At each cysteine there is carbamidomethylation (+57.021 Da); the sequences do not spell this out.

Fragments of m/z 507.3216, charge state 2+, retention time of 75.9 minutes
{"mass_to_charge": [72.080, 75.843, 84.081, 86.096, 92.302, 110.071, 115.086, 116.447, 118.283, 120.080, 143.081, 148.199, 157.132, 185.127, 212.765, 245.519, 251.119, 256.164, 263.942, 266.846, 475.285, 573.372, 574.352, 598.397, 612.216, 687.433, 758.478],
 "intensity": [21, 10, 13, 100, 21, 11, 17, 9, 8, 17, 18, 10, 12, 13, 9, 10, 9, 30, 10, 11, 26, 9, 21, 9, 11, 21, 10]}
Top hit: AALALVSLGAK (0.95)
Mods: none | Precursor error: +0.6 ppm | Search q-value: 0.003 | Precursor neutral mass: 1012.629 Da | Termini: one end was not made by the enzyme
Fragment annotation:
  475.285 y5
  574.352 y6
  687.433 y7
  758.478 y8
  143.081 b2
  256.164 b3
  115.086 a2
  157.132 int(AL-CO)
  185.127 int(AL)
  72.080 immonium V
  84.081 immonium K-NH3
  86.096 immonium L/I

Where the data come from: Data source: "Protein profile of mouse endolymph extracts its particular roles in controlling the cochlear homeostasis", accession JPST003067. organism=Mus musculus. Experimental condition: strain: C57BL/6J. The protein sample was treated with trypsin for digestion. The spectra were recorded on Q Exactive.